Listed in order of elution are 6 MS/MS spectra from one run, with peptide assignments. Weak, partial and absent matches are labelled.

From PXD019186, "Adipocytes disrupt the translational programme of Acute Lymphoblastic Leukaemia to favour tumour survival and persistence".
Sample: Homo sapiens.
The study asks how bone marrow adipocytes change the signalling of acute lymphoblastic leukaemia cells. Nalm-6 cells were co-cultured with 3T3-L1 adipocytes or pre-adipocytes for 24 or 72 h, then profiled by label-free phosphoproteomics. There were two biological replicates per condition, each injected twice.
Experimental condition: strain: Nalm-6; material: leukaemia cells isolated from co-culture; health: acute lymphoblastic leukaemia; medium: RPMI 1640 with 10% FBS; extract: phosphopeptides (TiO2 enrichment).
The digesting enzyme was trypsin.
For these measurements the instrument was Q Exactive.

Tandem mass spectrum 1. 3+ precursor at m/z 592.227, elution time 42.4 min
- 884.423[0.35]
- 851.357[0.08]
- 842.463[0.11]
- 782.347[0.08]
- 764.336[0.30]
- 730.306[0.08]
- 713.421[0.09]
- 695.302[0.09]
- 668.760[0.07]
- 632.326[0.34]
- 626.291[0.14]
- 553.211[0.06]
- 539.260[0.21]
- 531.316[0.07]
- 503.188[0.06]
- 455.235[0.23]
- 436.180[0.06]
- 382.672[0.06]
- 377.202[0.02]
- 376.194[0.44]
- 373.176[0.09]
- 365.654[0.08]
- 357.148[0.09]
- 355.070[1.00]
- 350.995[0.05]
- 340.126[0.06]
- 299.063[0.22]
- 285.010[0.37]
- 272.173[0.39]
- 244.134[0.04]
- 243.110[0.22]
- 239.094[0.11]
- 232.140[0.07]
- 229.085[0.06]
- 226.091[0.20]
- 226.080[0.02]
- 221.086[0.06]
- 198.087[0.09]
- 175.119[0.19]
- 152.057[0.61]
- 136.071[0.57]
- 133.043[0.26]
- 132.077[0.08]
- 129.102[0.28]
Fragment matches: 175.119 y1 | 232.140 y2 | 376.194 y4 | 539.260 y5 | 626.291 y6 | 243.110 b2 | 357.148 b4 | 695.302 y7-H3PO4 | 782.347 y8-H3PO4 | 226.080 b2-NH3 | 340.126 b4-NH3 | 503.188 b5-NH3
Proposed peptide: NQGGYGGSSSSS[+79.9663]SYGSGR
Certainty: likely
Lower-ranked matches: NQGGYGGSSSS[+79.9663]SSYGSGR, unlikely

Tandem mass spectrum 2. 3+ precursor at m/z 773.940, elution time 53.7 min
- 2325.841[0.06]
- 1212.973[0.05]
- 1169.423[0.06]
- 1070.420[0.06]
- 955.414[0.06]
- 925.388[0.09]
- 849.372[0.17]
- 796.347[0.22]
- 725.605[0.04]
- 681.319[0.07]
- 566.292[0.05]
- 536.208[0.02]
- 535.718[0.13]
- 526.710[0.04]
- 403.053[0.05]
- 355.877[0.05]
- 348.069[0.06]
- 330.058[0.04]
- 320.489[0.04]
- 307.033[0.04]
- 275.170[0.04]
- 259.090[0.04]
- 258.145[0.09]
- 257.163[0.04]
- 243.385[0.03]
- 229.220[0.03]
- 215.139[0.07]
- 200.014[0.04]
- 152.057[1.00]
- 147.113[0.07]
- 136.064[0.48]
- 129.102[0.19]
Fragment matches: 147.113 y1 | 275.170 y2 | 566.292 y4 | 681.319 y5 | 796.347 y6 | 925.388 y7 | 129.102 y1-H2O | 258.145 y2-NH3
Proposed peptide: KSLDS[+79.9663]DES[+79.9663]EDEEDDYQQK
Certainty: unlikely
Lower-ranked matches: KS[+79.9663]LDSDES[+79.9663]EDEEDDYQQK, unlikely; KS[+79.9663]LDS[+79.9663]DESEDEEDDYQQK, unlikely

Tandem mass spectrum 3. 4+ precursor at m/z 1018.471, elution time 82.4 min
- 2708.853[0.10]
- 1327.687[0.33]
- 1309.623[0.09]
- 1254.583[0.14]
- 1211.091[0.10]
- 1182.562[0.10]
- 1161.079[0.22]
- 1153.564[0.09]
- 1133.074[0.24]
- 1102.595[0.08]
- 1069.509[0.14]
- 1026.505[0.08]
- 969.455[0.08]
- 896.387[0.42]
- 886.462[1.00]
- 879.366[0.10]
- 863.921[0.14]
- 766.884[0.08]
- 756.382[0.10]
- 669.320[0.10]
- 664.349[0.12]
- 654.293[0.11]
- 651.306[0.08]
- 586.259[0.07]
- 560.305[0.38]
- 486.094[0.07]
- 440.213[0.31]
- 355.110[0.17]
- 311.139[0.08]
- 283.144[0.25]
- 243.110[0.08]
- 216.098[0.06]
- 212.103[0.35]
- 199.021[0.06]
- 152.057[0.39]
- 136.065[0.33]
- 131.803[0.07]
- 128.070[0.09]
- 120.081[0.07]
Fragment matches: 560.305 y5 | 886.462 y8 | 1327.687 y12 | 664.349 y12++ | 1182.562 y32+++ | 311.139 b2 | 654.293 b5 | 896.387 b7 | 1133.074 y21-H3PO4++ | 1309.623 y24-NH3++ | 879.366 b7-NH3 | 283.144 a2 | 212.103 internal-PN | 216.098 internal-SQ | 243.110 internal-QN | 440.213 internal-PNLD | 669.320 internal-PNLDTQ | 120.081 Imm-F
Proposed peptide: FYSQQNQPNLDTQSGPESLLNSQS[+79.9663]PESKPQTPSQTK
Certainty: possible
Lower-ranked matches: FYSQQNQPNLDTQSGPES[+79.9663]LLNSQSPESKPQTPSQTK, unlikely; FYSQQNQPNLDTQSGPESLLNS[+79.9663]QSPESKPQTPSQTK, unlikely

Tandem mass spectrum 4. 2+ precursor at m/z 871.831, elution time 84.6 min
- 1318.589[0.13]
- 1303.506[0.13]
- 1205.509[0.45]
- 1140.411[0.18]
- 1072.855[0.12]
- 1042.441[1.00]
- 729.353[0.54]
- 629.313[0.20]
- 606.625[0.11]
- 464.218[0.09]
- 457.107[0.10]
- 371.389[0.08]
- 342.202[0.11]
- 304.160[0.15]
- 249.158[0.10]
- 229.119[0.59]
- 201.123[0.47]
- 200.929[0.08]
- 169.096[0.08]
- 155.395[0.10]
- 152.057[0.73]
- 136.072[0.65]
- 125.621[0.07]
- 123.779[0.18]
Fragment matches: 304.160 y2 | 229.119 b2 | 342.202 b3 | 729.353 y7-H3PO4 | 1140.411 y10-H3PO4 | 1303.506 y11-H3PO4 | 201.123 a2
Proposed peptide: EVLYDS[+79.9663]EGLS[+79.9663]GEER
Certainty: probable

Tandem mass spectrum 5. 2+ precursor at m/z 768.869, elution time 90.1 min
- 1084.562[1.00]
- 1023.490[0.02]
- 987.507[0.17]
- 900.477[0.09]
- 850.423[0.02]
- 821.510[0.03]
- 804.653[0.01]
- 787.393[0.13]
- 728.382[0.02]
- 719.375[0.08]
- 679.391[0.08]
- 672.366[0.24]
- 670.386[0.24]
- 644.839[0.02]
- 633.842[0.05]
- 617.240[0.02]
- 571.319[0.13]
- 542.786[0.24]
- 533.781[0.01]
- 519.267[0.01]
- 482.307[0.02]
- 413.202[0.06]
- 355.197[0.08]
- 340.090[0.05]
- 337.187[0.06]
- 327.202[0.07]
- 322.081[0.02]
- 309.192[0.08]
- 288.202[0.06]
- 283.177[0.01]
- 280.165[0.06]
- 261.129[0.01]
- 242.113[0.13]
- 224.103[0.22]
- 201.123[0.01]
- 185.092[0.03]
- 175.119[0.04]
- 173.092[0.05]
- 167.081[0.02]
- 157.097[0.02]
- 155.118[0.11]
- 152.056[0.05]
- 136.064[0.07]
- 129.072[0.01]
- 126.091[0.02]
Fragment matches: 175.119 y1 | 288.202 y2 | 571.319 y5 | 672.366 y6 | 787.393 y7 | 900.477 y8 | 987.507 y9 | 1084.562 y10 | 542.786 y10++ | 173.092 b2 | 340.090 b3 | 533.781 y10-H2O++ | 633.842 y12-H3PO4++ | 242.113 b3-H3PO4 | 322.081 b3-H2O | 355.197 b4-H3PO4 | 157.097 internal-PS-CO | 167.081 internal-PS-H2O | 185.092 internal-PS | 201.123 internal-SL | 413.202 internal-PSLD
Proposed peptide: ATS[+79.9663]LPSLDTPGELR
Certainty: confident

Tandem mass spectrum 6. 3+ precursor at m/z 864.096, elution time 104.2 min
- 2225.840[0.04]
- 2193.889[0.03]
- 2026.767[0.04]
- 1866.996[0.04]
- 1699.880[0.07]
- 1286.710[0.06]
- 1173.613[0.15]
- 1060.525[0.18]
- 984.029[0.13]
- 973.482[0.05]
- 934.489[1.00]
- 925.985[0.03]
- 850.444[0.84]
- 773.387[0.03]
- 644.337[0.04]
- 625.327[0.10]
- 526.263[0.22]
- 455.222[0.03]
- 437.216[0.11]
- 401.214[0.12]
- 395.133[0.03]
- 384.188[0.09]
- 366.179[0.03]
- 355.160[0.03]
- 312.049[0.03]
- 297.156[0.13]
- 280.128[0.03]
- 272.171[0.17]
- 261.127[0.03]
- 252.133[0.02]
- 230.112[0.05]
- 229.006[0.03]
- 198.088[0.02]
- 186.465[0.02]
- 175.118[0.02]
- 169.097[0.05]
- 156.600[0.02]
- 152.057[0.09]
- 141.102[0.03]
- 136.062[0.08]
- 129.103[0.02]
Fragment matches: 175.118 y1 | 272.171 y2 | 401.214 y3 | 644.337 y5 | 773.387 y6 | 973.482 y8 | 1060.525 y9 | 1173.613 y10 | 1286.710 y11 | 1699.880 y15 | 850.444 y15++ | 934.489 y17++ | 984.029 y18++ | 395.133 b3 | 925.985 y17-NH3++ | 169.097 b2-H3PO4 | 297.156 b3-H3PO4 | 384.188 b4-H3PO4 | 455.222 b5-H3PO4 | 526.263 b6-H3PO4 | 625.327 b7-H3PO4 | 230.112 internal-SAA
Proposed peptide: S[+79.9663]VQSAAVPAPTSQLLSSLEKDEPR
Certainty: confident